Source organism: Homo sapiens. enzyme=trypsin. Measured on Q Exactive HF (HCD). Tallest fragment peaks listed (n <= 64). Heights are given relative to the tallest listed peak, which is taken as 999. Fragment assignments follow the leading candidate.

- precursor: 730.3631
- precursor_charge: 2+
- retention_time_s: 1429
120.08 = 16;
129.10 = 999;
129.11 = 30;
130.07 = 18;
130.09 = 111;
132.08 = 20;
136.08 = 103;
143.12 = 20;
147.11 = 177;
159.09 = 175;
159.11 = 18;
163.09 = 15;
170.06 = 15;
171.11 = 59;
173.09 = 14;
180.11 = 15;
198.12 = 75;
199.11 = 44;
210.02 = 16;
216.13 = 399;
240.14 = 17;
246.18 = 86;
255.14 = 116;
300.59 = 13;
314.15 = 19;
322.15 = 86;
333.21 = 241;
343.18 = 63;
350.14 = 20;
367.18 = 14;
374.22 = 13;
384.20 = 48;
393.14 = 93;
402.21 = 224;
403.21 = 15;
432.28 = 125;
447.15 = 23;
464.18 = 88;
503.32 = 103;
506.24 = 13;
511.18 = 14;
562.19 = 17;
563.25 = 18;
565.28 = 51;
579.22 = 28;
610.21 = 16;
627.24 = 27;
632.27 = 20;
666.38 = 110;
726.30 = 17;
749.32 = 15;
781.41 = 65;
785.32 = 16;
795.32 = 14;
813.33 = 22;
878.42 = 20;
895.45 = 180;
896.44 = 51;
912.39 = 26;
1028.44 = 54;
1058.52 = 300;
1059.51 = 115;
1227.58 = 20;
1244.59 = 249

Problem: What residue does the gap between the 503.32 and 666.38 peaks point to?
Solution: The difference is 163.06, which corresponds to tyrosine (Y), residue mass 163.06.

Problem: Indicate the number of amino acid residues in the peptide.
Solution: A total of 12 residues.

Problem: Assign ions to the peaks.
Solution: 147.11 = y1 +K | 246.18 = y2 +V | 333.21 = y3 +S | 432.28 = y4 +V | 503.32 = y5 +A | 666.38 = y6 +Y | 781.41 = y7 +D | 895.45 = y8 +N | 1058.52 = y9 +Y | 1244.59 = y10 +W | 216.13 = b2 +SK | 402.21 = b3 +W | 565.28 = b4 +Y | 1028.44 = b8 | 129.10 = y1-H2O | 130.09 = y1-NH3 | 878.42 = y8-NH3 | 198.12 = b2-H2O | 199.11 = b2-NH3 | 384.20 = b3-H2O | 374.22 = a3 | 143.12 = int(AV-CO) | 171.11 = int(AV) | 393.14 = int(YND) | 464.18 = int(NDYA) | 579.22 = int(WYND) | 136.08 = Y immonium | 159.09 = W immonium

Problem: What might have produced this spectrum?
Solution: SKWYNDYAVSVK
Posterior probability: 0.99

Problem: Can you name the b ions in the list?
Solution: b2, b3, b4 and b8.